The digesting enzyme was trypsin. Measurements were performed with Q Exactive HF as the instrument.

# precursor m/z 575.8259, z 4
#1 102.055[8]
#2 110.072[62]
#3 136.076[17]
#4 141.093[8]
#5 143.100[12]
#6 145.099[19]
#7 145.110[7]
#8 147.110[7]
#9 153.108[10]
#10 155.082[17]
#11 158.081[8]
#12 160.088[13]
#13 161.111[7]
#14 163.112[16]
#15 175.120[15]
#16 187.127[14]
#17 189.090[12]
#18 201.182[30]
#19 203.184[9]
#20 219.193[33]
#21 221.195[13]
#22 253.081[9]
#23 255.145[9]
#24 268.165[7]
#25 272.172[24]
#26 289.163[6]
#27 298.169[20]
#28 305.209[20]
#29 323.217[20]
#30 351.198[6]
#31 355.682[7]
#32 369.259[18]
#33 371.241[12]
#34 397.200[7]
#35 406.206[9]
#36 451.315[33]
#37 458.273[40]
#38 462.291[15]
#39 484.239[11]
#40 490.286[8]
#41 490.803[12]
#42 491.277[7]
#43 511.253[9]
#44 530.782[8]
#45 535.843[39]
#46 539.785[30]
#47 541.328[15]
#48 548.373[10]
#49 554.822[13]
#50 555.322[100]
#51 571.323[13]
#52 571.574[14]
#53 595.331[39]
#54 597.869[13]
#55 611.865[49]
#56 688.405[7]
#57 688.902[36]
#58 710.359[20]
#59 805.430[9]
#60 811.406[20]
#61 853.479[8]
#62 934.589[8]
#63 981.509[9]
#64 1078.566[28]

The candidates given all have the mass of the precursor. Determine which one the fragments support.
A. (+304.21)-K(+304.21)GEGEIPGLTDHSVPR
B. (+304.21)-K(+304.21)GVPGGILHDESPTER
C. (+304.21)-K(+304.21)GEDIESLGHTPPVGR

Choose A, (+304.21)-K(+304.21)GEGEIPGLTDHSVPR.

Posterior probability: 0.99
Interpreted peaks:
555.322  b5++
110.072  immonium H
611.865  b6++
458.273  y4
595.331  y5
688.902  b8++
539.785  y10++
1078.566  y10
272.172  y2
298.169  y5++
811.406  y7
710.359  y6
369.259  b1++
155.082  int. PG
175.120  y1
462.291  b3++
571.574  prec-NH3++++
571.323  prec-H2O++++
490.803  b4++
371.241  y3
484.239  int. PGLTD
255.145  y2-NH3
981.509  y9
406.206  y7++
530.782  y10-H2O++
853.479  b11++
102.055  immonium E
355.682  y6++
268.165  int. IPG
397.200  y7-H2O++
289.163  y5-H2O++